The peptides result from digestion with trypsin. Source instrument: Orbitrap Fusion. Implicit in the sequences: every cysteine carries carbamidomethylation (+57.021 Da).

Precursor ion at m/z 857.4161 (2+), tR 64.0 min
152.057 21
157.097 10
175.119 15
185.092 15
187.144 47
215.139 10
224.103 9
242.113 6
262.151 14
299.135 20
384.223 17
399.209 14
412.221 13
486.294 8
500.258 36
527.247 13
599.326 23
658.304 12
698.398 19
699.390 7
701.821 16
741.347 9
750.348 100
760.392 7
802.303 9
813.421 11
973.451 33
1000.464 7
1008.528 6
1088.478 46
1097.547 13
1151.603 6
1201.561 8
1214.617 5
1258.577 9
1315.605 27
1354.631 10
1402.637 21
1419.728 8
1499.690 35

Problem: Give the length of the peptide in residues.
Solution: The peptide has 16 residues.

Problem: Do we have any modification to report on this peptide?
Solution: None.

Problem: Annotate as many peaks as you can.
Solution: 157.097 [PS-28 internal]; 175.119 [y1]; 185.092 [PS internal]; 187.144 [a2]; 215.139 [b2]; 224.103 [PSG-18 internal]; 242.113 [PSG internal]; 262.151 [y2]; 299.135 [PSGG internal]; 399.209 [y3]; 412.221 [PSGGI internal]; 500.258 [y4]; 527.247 [PSGGID internal]; 599.326 [y5]; 658.304 [y12(2+)]; 698.398 [y6]; 701.821 [y13(2+)]; 741.347 [y14-18(2+)]; 750.348 [y14(2+)]; 813.421 [y7]; 973.451 [y8]; 1088.478 [y9]; 1201.561 [y10]; 1258.577 [y11]; 1402.637 [y13]; 1499.690 [y14]

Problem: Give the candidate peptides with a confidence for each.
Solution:
#1 TLPSGGIDCDVVTHSR (confidence 99%)

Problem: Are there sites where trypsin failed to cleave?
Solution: There are none.

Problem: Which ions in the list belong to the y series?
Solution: y1, y2, y3, y4, y5, y6, y7, y8, y9, y10, y11, y12, y13 and y14.

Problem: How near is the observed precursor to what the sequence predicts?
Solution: The m/z calculates to 857.4149, so the error is +1.4 ppm.